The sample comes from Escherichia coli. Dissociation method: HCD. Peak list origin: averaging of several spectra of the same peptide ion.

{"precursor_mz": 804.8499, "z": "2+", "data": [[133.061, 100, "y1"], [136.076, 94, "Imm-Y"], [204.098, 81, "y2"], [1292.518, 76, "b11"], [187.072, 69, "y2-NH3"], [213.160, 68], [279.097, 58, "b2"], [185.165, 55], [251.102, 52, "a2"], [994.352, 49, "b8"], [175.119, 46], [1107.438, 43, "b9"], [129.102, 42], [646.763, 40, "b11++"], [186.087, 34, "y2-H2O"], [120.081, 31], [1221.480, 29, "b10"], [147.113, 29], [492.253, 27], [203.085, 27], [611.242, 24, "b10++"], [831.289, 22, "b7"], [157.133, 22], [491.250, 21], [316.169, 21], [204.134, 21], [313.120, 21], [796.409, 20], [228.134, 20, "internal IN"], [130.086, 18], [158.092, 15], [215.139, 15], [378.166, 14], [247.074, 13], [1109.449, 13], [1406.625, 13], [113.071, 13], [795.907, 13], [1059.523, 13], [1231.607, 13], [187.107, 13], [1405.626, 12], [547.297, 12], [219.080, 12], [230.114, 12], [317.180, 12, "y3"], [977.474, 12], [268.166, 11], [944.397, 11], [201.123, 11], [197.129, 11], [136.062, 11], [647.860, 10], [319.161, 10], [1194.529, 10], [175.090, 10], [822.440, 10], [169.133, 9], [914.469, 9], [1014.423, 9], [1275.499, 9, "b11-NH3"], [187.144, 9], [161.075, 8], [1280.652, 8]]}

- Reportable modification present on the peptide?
  Nope.

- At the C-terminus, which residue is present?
  N (asparagine).

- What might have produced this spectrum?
  DYADNHDYINALAN [0.99]

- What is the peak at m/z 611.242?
  Peak at m/z 611.242, assigned b10++: the first 10 residues (DYADNHDYIN), charge 2+.

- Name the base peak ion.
  m/z 133.061 is y1: the last residue (N), charge 1+.

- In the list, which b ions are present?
  b2, b7, b8, b9, b10 and b11.